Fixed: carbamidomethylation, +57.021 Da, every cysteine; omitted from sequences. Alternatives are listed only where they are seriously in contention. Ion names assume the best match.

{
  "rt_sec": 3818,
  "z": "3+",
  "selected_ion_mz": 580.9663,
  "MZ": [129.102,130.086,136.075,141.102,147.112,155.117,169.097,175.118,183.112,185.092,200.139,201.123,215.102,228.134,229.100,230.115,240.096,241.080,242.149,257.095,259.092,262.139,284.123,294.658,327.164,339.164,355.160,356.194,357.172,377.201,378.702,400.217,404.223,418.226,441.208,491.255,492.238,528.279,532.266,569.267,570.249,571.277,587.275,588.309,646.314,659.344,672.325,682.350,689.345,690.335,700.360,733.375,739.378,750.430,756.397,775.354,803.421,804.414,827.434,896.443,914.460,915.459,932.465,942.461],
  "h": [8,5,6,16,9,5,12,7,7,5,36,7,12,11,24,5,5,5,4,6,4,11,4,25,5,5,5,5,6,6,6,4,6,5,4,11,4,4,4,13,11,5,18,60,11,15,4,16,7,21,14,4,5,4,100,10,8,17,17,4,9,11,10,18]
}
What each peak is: 141.10 = int(AP-CO), 169.10 = int(AP), 175.12 = y1, 185.09 = int(PS), 215.10 = int(VD), 230.12 = b2, 242.15 = int(AGL), 284.12 = b3-NH3, 294.66 = y6^2+, 327.16 = int(APSA), 355.16 = b4-NH3, 378.70 = y8^2+, 404.22 = y4, 441.21 = b5-H2O, 491.26 = y5, 569.27 = b7-H2O, 570.25 = b7-NH3, 571.28 = y6-NH3, 587.28 = b7, 588.31 = y6, 659.34 = y7, 682.35 = b8-H2O, 700.36 = b8, 739.38 = y8-NH3, 756.40 = y8, 827.43 = y9, 896.44 = b10-H2O, 914.46 = b10, 915.46 = b10 isotope, 942.46 = y10
Likeliest peptide: QTAASAGLVDAPAPSAASR [99%]
Mods: none
Molecular formula: C72H121N23O27
Monoisotopic mass: 1739.8802 Da
Precursor mass error: -1.8 ppm
Share of listed intensity explained: 61%
Backbone bonds with an ion: 11 of 18
Protein match: Synapsin-2 (Syn2, Q64332)
Taxon: Mus musculus
Measured neutral mass: 1739.877 Da

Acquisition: The sample was obtained from Mus musculus. Recorded for this sample: genotype: wild type. The sample was digested using trypsin. Recorded with HCD fragmentation (instrument: Q Exactive Plus).